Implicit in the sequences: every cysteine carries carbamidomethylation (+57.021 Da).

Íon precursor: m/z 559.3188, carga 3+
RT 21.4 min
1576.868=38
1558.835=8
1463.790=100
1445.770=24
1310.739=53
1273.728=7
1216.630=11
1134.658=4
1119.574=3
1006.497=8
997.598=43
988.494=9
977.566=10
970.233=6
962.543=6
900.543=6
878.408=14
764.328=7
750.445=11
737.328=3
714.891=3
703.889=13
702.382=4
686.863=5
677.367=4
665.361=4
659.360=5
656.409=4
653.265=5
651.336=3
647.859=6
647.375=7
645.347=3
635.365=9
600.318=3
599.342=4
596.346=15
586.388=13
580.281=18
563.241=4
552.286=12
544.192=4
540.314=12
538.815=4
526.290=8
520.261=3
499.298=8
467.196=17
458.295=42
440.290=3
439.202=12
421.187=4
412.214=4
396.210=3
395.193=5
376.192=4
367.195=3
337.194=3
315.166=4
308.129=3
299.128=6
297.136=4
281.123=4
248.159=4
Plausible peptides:
  VLGNTGHPNSLKPITK 99%
Modified residues: none; Error: -4.3 ppm; Intensity explained: 50%; Cleavages seen: 10 of 15; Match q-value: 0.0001; Precursor neutral mass: 1674.935 Da
Identified fragments: 248.159 -> y2, 315.166 -> NSL internal, 367.195 -> b4-NH3, 412.214 -> PNSL internal, 440.290 -> y4-H2O, 458.295 -> y4, 499.298 -> y9^2, 540.314 -> PNSLK internal, 586.388 -> y5, 596.346 -> y11^2, 703.889 -> y13^2, 714.891 -> b14^2, 900.543 -> y8, 997.598 -> y9, 1134.658 -> y10, 1445.770 -> y14-H2O, 1463.790 -> y14, 1576.868 -> y15

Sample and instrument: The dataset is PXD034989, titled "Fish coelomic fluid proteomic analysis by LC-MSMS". The proteins underwent trypsin digestion. The spectra were recorded on timsTOF Pro.